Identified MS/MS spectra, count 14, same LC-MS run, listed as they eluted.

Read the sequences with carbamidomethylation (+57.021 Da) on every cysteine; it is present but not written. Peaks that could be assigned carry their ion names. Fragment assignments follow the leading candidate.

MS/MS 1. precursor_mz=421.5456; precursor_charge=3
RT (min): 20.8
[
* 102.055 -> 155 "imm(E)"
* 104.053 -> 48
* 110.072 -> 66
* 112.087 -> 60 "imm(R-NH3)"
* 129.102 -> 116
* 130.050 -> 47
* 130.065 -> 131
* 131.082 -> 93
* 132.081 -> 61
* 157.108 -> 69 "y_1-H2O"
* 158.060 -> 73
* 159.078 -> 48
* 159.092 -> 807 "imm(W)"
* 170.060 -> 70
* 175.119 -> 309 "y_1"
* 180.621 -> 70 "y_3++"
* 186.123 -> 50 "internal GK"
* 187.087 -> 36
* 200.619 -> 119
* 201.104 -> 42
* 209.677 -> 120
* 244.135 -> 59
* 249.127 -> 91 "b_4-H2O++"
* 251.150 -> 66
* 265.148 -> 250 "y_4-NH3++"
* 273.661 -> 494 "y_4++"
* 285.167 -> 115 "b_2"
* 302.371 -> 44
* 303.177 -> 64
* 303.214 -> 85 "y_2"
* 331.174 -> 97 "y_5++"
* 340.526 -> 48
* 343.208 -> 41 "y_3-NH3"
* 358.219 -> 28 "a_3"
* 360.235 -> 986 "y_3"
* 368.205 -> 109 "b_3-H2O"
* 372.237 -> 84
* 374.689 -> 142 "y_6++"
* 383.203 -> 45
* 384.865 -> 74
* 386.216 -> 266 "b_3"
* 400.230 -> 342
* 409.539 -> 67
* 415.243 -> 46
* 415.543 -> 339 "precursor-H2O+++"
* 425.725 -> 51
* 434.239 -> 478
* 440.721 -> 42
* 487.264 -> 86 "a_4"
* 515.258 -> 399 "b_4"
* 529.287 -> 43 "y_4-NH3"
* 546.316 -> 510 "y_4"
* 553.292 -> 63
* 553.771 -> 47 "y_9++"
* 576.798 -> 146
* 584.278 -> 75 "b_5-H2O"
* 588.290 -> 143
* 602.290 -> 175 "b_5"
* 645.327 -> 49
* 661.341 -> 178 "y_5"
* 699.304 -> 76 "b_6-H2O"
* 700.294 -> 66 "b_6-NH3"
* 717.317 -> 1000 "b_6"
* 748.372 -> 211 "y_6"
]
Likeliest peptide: RQTESDWGKR
Estimated probability: 0.99
PTMs: none | Precursor mass error: -1.1 ppm | Share of listed intensity explained: 71% | Backbone bonds with an ion: 9 of 9 | Protein match: Cyclin-dependent kinase 12 (CDK12, Q9NYV4) | Protein's organism: Homo sapiens | Neutral mass: 1261.615 Da

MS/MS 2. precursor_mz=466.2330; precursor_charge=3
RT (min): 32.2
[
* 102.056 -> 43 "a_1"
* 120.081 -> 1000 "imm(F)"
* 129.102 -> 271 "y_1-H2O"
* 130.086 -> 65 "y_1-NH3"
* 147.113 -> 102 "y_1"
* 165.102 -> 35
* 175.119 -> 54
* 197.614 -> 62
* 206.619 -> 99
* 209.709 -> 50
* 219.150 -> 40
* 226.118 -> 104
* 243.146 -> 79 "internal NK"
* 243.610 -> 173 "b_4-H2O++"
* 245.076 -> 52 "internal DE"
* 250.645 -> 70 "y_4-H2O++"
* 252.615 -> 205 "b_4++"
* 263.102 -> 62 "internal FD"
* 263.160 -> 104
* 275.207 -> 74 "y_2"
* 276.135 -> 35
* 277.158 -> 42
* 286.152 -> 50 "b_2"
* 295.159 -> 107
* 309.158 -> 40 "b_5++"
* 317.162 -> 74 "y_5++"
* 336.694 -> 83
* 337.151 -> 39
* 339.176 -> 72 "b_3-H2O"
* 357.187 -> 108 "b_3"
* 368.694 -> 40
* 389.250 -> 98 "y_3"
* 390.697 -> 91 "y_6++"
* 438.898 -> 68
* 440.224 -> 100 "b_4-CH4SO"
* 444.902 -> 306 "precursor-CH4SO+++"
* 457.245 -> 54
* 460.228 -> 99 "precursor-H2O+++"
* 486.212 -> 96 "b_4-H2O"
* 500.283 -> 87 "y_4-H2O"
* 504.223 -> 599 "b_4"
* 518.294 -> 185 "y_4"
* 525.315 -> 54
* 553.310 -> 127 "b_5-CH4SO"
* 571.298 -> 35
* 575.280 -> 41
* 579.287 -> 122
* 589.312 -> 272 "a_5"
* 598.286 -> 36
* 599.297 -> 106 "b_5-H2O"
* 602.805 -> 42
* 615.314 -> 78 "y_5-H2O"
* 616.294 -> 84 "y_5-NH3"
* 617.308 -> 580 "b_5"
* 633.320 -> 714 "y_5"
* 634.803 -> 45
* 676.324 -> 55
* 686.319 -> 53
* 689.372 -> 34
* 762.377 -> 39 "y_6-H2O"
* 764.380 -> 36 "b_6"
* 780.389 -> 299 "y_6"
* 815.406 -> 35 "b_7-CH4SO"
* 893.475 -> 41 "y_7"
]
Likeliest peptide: ERAM[+15.9949]LFDENKK
Estimated probability: 0.99
PTMs: oxidation on M4 | Precursor mass error: -3.2 ppm | Share of listed intensity explained: 81% | Backbone bonds with an ion: 9 of 10 | Protein match: Serine/threonine-protein kinase MRCK beta (CDC42BPB, Q9Y5S2) | Protein's organism: Homo sapiens | Neutral mass: 1395.677 Da

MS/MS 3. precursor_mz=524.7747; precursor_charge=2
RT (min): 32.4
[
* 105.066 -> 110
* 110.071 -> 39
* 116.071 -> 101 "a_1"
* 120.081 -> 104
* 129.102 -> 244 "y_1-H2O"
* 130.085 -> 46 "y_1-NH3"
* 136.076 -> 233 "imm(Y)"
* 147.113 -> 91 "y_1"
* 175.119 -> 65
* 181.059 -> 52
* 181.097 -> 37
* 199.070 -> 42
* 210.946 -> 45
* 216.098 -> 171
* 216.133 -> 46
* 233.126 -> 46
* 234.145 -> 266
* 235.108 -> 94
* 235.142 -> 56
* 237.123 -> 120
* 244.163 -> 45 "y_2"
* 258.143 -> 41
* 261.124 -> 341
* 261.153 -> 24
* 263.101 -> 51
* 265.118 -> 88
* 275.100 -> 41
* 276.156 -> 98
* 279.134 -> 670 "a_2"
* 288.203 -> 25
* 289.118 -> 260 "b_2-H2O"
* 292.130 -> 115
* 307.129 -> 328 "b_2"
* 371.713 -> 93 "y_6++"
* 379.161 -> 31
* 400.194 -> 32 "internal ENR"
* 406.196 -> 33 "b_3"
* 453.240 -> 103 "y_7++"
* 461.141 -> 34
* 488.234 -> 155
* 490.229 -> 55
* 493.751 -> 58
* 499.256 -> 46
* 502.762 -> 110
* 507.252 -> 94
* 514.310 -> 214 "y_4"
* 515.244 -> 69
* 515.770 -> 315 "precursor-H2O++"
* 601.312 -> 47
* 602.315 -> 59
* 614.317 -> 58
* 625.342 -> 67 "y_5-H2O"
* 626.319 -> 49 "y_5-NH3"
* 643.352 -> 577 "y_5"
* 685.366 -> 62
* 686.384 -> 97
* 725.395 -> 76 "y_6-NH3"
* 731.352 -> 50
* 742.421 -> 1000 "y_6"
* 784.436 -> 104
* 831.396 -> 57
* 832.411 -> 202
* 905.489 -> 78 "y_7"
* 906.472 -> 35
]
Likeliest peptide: [+42.0106]-TYVENRPK
Estimated probability: 0.99
PTMs: acetylation on the N-terminus | Precursor mass error: -0.1 ppm | Share of listed intensity explained: 57% | Backbone bonds with an ion: 6 of 7 | Protein match: Mitogen-activated protein kinase 8 (MAPK8, P45983) | Protein's organism: Homo sapiens | Neutral mass: 1047.535 Da

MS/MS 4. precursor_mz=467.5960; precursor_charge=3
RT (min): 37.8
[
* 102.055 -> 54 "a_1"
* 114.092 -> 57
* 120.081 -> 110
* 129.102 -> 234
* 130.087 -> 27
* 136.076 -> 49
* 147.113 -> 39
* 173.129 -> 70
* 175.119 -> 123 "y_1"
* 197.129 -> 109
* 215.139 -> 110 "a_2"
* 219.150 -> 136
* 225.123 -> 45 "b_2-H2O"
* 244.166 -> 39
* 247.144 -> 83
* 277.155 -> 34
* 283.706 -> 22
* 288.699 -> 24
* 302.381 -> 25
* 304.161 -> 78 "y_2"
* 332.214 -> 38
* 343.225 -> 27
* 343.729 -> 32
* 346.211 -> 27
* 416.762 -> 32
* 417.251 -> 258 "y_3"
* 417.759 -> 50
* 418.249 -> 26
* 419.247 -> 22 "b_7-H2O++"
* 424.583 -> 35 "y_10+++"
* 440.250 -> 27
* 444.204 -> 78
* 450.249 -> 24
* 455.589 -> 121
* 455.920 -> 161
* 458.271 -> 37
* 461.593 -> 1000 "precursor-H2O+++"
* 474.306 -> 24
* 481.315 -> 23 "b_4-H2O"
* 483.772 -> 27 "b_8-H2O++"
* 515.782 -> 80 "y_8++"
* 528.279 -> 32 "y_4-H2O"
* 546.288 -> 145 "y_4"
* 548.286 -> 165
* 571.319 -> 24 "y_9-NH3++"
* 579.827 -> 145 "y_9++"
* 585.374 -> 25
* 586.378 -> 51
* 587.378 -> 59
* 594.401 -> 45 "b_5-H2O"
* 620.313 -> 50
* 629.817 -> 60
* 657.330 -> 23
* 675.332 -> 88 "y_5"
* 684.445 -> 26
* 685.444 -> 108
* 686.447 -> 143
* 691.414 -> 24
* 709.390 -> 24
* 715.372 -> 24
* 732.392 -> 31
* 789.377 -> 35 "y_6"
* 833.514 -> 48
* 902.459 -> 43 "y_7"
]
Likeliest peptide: EIKKLNEEIER
Estimated probability: 0.99
PTMs: none | Precursor mass error: -0.7 ppm | Share of listed intensity explained: 48% | Backbone bonds with an ion: 10 of 10 | Protein match: Serine/threonine-protein kinase MRCK beta (CDC42BPB, Q9Y5S2) | Protein's organism: Homo sapiens | Neutral mass: 1399.766 Da

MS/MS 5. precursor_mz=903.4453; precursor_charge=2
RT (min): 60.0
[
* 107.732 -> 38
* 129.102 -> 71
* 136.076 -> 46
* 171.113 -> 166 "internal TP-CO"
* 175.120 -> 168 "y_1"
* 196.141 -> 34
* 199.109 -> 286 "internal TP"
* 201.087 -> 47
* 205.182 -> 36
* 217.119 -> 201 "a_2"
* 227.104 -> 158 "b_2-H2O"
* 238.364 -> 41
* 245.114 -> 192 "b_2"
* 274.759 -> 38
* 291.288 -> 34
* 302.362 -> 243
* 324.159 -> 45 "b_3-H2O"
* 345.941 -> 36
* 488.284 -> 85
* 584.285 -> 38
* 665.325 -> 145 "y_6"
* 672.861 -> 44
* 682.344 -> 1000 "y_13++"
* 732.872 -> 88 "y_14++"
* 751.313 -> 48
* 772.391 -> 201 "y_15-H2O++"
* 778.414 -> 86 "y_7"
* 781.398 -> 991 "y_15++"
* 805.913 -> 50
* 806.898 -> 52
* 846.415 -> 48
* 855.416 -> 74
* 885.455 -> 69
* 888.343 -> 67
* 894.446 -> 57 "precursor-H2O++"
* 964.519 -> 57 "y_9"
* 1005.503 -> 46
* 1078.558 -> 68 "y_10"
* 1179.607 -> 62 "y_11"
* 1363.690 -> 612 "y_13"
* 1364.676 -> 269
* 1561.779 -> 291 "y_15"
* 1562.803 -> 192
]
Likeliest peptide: [+42.0106]-TTPTPSTNSVLSTSTNR
Estimated probability: 0.99
PTMs: acetylation on the N-terminus | Precursor mass error: -2.3 ppm | Share of listed intensity explained: 74% | Backbone bonds with an ion: 9 of 16 | Protein match: Serine/threonine-protein kinase MARK2 (MARK2, Q7KZI7) | Protein's organism: Homo sapiens | Neutral mass: 1804.876 Da

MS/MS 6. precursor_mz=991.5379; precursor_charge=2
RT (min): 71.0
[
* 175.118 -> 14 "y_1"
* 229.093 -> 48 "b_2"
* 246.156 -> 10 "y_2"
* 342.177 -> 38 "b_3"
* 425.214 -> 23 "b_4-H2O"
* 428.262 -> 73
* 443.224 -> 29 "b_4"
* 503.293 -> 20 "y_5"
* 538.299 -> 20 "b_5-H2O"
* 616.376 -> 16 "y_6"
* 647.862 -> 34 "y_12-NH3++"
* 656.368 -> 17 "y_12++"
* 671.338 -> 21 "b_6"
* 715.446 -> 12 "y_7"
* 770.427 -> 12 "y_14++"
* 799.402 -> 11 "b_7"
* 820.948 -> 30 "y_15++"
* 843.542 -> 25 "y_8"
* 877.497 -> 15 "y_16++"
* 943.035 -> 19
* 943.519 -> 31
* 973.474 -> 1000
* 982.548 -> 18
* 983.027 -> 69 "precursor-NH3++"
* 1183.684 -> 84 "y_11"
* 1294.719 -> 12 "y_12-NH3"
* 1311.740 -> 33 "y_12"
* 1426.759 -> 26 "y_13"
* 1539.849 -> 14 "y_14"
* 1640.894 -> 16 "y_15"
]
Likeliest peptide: NNLTLDQPQDKVISGIAR
Estimated probability: 0.99
PTMs: none | Precursor mass error: +1.0 ppm | Share of listed intensity explained: 36% | Backbone bonds with an ion: 12 of 17 | Protein match: TRAF family member-associated NF-kappa-B activator (TANK, Q92844) | Protein's organism: Homo sapiens | Neutral mass: 1981.061 Da

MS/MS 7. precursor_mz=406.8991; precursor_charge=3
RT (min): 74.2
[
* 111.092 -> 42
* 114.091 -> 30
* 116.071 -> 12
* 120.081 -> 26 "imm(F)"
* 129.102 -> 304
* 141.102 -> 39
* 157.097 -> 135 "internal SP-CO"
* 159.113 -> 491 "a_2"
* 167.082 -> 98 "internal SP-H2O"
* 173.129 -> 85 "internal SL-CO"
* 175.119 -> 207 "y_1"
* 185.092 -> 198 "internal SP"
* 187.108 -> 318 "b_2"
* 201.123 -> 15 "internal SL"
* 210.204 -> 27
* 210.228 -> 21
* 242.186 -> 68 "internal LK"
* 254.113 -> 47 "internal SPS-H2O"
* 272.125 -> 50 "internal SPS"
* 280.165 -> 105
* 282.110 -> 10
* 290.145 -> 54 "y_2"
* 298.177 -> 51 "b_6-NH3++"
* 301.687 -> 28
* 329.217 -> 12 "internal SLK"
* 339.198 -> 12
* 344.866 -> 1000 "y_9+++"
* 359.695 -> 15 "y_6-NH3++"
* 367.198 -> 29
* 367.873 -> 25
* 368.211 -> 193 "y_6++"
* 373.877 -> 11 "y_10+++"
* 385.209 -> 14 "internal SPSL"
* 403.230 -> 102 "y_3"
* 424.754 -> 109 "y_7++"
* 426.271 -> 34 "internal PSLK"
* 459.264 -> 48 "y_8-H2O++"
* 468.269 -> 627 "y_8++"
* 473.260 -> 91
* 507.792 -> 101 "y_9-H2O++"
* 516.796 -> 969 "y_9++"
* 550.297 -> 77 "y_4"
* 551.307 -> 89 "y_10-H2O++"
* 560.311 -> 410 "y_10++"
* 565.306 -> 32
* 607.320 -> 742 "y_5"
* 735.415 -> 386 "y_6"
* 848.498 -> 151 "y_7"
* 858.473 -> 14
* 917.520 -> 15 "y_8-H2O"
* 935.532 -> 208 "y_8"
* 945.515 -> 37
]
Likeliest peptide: VSPSLKGFLDR
Estimated probability: 0.99
PTMs: none | Precursor mass error: -1.1 ppm | Share of listed intensity explained: 89% | Backbone bonds with an ion: 10 of 10 | Protein match: Serine/threonine-protein kinase PAK 4 (PAK4, O96013) | Protein's organism: Homo sapiens | Neutral mass: 1217.675 Da

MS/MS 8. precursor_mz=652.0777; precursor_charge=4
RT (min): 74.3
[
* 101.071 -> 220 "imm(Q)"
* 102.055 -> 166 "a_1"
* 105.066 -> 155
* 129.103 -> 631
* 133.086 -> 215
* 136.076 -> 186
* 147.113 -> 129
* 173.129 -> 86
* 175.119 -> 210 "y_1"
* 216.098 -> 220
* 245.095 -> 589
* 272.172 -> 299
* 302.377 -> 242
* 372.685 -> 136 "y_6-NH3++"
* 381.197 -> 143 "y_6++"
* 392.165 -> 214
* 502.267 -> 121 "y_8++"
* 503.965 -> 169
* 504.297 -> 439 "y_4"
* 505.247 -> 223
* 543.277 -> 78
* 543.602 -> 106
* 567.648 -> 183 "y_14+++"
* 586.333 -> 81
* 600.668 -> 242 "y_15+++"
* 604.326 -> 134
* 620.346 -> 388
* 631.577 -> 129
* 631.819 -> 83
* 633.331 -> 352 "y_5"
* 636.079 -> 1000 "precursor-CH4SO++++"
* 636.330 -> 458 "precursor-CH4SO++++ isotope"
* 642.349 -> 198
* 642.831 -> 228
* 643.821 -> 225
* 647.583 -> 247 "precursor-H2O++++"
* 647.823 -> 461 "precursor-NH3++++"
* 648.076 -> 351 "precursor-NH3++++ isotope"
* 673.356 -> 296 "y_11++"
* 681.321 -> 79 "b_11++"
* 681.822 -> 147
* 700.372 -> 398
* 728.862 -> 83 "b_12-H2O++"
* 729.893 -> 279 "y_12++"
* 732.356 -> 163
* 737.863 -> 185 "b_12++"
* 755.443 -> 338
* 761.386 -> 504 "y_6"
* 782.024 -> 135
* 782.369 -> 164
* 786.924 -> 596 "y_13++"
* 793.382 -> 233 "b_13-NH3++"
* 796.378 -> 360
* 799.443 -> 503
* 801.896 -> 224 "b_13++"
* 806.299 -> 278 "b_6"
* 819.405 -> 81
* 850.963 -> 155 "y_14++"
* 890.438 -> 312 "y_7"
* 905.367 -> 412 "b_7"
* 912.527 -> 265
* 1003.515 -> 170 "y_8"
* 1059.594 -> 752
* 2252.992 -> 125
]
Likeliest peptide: ERM[+15.9949]EDEVKNLTLQLEQESNKR
Estimated probability: 0.99
PTMs: oxidation on M3 | Precursor mass error: +0.1 ppm | Share of listed intensity explained: 50% | Backbone bonds with an ion: 13 of 20 | Protein match: Rho-associated protein kinase 1 (ROCK1, Q13464) | Protein's organism: Homo sapiens | Neutral mass: 2604.282 Da

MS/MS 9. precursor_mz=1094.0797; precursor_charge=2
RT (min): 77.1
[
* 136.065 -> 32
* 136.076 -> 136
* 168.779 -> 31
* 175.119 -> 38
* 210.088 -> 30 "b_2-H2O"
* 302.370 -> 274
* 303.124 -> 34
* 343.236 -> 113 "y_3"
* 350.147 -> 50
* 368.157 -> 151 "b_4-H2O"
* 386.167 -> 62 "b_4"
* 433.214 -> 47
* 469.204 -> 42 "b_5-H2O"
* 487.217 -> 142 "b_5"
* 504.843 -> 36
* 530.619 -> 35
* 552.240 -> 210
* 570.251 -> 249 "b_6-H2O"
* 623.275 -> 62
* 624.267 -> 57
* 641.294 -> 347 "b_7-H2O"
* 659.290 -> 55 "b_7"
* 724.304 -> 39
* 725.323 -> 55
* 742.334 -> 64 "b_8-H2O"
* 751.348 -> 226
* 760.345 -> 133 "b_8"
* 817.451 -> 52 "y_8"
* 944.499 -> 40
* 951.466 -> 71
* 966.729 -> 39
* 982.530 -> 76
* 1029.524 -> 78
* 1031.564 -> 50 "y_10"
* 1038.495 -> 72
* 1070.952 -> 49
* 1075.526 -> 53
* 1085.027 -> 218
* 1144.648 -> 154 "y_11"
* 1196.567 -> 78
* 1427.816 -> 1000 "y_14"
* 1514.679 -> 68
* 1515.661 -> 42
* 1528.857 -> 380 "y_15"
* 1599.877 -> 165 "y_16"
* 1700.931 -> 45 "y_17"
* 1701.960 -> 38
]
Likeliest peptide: [+42.0106]-ANSATTATPSVLTIQSSATPVK
Estimated probability: 0.90
PTMs: acetylation on the N-terminus | Precursor mass error: +0.8 ppm | Share of listed intensity explained: 59% | Backbone bonds with an ion: 9 of 21 | Protein match: BMP-2-inducible protein kinase (BMP2K, Q9NSY1) | Protein's organism: Homo sapiens | Neutral mass: 2186.145 Da

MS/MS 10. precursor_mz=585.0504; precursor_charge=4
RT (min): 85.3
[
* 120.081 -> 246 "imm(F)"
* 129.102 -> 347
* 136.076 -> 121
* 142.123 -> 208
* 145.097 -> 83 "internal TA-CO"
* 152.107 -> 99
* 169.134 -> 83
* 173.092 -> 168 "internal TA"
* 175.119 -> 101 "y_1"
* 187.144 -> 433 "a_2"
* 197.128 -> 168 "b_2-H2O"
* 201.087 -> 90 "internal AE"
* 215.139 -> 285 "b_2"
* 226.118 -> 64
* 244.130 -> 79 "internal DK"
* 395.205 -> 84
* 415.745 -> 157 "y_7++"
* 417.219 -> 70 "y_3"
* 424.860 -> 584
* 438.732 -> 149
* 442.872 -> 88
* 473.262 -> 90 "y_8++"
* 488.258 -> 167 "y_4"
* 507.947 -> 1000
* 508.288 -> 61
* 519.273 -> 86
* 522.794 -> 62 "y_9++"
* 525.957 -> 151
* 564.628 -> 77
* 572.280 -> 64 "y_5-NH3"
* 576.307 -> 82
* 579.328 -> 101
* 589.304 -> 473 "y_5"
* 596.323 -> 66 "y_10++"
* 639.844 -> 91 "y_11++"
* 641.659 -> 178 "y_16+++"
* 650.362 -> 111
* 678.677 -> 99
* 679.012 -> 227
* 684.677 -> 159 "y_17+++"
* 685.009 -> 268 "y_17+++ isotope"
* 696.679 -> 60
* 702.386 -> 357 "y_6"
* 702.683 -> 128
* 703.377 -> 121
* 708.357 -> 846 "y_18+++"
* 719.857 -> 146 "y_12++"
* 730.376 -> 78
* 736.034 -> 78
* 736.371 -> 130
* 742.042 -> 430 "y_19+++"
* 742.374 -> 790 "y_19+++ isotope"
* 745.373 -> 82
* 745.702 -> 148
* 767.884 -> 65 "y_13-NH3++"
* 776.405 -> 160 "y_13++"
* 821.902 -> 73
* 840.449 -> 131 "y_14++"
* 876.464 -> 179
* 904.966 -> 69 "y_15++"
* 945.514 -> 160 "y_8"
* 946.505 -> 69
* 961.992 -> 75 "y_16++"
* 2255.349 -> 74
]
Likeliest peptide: LTAENEKLCSFVDKLTAQNR
Estimated probability: 0.99
PTMs: only the fixed ones | Precursor mass error: -3.0 ppm | Share of listed intensity explained: 57% | Backbone bonds with an ion: 18 of 19 | Protein match: Serine/threonine-protein kinase MRCK beta (CDC42BPB, Q9Y5S2) | Protein's organism: Homo sapiens | Neutral mass: 2336.172 Da

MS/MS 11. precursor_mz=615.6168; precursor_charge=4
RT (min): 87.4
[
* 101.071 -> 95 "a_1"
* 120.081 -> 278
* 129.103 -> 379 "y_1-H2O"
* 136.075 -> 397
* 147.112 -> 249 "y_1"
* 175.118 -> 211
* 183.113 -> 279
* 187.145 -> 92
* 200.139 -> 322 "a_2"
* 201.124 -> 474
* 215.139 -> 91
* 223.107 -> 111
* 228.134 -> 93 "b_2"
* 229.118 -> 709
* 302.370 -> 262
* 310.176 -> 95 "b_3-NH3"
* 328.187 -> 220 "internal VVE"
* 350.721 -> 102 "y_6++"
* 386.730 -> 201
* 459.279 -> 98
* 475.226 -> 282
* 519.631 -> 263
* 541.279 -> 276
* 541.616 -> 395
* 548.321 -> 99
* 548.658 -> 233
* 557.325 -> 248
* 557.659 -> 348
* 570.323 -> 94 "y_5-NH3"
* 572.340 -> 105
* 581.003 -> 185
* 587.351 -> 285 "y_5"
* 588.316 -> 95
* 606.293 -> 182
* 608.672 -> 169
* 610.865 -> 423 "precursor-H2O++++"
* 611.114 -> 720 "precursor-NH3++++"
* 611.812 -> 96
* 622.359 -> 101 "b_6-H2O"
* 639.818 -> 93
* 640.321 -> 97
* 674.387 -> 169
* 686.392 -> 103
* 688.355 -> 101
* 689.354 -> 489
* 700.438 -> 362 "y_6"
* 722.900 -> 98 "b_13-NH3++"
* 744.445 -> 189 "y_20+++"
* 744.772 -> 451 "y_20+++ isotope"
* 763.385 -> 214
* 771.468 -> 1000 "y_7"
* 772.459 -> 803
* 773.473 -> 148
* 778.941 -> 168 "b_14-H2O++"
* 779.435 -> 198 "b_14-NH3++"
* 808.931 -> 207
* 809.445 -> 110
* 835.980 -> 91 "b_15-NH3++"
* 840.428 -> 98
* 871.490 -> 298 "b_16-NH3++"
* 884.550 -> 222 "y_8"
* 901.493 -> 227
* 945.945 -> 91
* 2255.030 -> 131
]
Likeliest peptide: QVVELAVKEHKAEILALQQALK with an M+1 precursor
Estimated probability: 0.90
PTMs: none | Share of listed intensity explained: 40% | Backbone bonds with an ion: 6 of 21 | Protein match: Citron Rho-interacting kinase (CIT, O14578) | Protein's organism: Homo sapiens | Neutral mass: 2458.438 Da (M+1 peak)

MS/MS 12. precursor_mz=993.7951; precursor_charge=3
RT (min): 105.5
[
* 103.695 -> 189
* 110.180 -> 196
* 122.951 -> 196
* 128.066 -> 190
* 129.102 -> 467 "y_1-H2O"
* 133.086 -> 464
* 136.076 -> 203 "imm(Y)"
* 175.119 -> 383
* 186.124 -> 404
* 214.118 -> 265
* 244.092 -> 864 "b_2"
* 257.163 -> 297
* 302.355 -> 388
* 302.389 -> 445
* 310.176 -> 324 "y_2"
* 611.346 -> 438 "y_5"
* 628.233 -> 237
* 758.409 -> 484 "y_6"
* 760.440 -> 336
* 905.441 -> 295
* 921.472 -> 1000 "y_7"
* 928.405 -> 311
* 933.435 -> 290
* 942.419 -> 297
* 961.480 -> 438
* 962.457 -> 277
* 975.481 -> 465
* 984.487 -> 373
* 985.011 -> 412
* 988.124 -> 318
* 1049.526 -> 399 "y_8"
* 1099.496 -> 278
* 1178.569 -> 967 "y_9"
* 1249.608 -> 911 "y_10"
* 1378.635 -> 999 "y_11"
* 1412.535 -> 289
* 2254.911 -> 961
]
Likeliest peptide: QDADGQMKELQDQLEAEQYFSTLYK with an M+1 precursor
Estimated probability: 0.90
PTMs: none | Share of listed intensity explained: 44% | Backbone bonds with an ion: 9 of 24 | Protein match: Rho-associated protein kinase 2 (ROCK2, O75116) | Protein's organism: Homo sapiens | Neutral mass: 2978.363 Da (M+1 peak)

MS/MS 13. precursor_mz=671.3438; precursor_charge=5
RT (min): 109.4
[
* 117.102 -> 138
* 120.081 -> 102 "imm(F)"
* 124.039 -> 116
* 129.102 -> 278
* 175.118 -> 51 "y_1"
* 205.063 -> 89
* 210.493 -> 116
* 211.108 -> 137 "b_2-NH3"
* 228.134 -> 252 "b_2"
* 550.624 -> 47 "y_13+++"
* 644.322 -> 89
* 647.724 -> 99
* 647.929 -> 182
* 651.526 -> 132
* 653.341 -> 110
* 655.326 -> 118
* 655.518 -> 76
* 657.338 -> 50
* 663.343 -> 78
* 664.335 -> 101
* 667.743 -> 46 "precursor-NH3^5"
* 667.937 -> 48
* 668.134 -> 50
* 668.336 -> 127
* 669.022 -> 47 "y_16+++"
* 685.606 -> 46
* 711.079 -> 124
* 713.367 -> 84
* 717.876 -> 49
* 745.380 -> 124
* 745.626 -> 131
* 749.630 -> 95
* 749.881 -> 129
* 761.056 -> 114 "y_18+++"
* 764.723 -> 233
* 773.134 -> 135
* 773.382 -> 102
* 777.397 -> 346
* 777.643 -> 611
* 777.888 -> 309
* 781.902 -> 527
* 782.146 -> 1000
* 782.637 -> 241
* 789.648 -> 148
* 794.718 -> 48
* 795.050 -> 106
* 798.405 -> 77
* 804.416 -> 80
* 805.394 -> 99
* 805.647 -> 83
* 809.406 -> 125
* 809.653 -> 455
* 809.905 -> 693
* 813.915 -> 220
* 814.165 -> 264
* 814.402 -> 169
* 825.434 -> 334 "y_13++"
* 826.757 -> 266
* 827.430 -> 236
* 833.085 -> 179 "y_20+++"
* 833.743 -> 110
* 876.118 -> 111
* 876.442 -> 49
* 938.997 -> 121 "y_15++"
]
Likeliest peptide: VQEQELKSEFEQNLSEKLSEQELQFRR with an M+1 precursor
Estimated probability: 0.90
PTMs: none | Share of listed intensity explained: 13% | Backbone bonds with an ion: 7 of 26 | Protein match: MICOS complex subunit MIC60 (IMMT, Q16891) | Protein's organism: Homo sapiens | Neutral mass: 3351.683 Da (M+1 peak)

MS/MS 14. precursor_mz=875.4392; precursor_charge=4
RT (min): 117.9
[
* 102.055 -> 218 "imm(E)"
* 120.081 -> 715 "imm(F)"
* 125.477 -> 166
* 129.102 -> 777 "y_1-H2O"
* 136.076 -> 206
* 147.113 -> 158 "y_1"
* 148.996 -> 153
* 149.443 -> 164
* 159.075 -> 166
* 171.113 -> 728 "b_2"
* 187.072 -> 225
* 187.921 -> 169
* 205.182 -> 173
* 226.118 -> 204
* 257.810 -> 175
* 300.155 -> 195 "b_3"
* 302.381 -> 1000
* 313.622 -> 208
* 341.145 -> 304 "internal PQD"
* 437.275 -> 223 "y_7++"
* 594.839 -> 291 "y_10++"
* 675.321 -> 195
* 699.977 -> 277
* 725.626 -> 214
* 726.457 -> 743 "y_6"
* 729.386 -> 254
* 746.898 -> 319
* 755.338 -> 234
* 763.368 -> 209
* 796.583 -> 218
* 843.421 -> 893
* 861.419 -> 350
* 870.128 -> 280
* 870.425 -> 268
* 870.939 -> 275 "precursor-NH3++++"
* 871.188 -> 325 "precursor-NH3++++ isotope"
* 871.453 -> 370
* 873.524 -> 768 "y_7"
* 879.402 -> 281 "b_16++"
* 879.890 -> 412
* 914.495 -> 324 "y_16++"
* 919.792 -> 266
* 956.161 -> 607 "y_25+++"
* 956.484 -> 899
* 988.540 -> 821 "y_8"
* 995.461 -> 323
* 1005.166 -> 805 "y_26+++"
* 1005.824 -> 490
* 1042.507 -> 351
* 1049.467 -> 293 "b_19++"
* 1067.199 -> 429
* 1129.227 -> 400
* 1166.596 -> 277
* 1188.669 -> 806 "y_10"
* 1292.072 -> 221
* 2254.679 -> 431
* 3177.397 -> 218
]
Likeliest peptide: LGEGQFGEVHLCEVDSPQDLVSLDFPLNVRK with an M+1 precursor
Estimated probability: 0.90
PTMs: only the fixed ones | Share of listed intensity explained: 45% | Backbone bonds with an ion: 12 of 30 | Protein match: Epithelial discoidin domain-containing receptor 1 (DDR1, Q08345) | Protein's organism: Homo sapiens | Neutral mass: 3497.728 Da (M+1 peak)

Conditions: The sample derives from Homo sapiens. Recorded for this sample: material: cultured breast cancer cells. Proteolytic enzyme: trypsin. Fragmented using HCD.